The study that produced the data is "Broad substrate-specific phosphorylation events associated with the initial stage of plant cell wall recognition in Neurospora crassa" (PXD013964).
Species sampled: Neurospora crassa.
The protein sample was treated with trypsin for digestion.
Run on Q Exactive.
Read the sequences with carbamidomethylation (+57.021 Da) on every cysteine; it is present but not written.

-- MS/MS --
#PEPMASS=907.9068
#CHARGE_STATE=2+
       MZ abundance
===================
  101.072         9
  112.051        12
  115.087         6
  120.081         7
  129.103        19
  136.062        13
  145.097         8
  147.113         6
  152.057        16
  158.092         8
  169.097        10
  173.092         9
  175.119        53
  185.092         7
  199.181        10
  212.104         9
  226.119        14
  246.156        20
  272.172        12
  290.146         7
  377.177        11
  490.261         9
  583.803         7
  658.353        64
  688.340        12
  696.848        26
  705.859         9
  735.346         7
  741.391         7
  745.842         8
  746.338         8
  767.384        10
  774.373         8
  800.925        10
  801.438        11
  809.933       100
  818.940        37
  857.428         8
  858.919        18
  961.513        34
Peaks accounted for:
ion	m/z
y1 +R	175.12
y2 +D	290.15
y3 +S	377.18
y4 +I	490.26
y6 +PA	658.35
y1-NH3	158.09
y7-H3PO4	741.39
y13-H3PO4(2+)	745.84
a2	199.18
precursor-H3PO4(2+)	858.92
y13-H3PO4(2+) isotope	746.34
Candidates: {"LLPES[Phospho]RAET[Phospho]PAISDR": "high"}
Monoisotopic mass: 1813.8013 Da | Mass error: -1.2 ppm | Share of listed intensity explained: 31% | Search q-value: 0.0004